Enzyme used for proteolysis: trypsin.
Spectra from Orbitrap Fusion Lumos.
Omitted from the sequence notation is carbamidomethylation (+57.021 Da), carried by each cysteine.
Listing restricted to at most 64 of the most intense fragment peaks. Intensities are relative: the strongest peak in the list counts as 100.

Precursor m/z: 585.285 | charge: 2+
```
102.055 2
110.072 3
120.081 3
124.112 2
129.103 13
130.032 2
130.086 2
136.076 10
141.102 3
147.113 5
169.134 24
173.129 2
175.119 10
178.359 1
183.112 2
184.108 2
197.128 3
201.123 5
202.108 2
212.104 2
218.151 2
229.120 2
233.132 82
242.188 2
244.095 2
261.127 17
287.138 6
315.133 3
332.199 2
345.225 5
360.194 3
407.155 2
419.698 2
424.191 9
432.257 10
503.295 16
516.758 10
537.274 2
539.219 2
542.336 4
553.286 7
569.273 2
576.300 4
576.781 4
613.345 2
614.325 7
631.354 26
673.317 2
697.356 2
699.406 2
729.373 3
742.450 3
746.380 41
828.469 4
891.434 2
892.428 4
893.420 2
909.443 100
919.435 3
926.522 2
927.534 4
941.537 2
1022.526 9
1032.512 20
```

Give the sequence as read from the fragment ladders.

For precursor m/z 585.285 and charge 2+: neutral mass 1168.555 Da.

y ladder, read from the C-terminal end, beginning with water plus a proton (19.018):
y1 175.119: +156.101 = R
y3 345.225: +170.106 = a gap consistent with A + V, or G + L/I
y4 432.257: +87.032 = S
y5 503.295: +71.038 = A
y6 631.354: +128.059 = Q
y7 746.380: +115.026 = D
y8 909.443: +163.063 = Y
y9 1022.526: +113.083 = L/I
Step from the final y ion to the whole peptide (MH+): 147.04 = M(+15.99)

Starting from a proton (1.007), the b series reads from the N-terminus:
b2 261.127: +260.120 = a gap consistent with L/I + M(+15.99), or P + Y
b3 424.191: +163.064 = Y
b4 539.219: +115.028 = D

These singly charged ions give only part of the sequence: M[Oxidation]LYDQAS(170.106 Da)R. Each L may be isoleucine.

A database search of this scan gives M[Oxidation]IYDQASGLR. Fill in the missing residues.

Gap 170.106 -> GL (170.106)
Whole peptide: calculated 1168.555 Da, measured 1168.555.

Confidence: 99%
Ions assigned: {"Y immonium": 136.08, "y1": 175.12, "b2-CH4SO": 197.13, "a2": 233.13, "int DQ": 244.10, "b2": 261.13, "int QAS": 287.14, "int DQA": 315.13, "y3": 345.23, "b3-CH4SO": 360.19, "int YDQ": 407.16, "b3": 424.19, "y4": 432.26, "y5": 503.30, "b4": 539.22, "precursor-CH4SO^2": 553.29, "y6-H2O": 613.35, "y6-NH3": 614.33, "y6": 631.35, "y7": 746.38, "y8-H2O": 891.43, "y8": 909.44, "y9": 1022.53}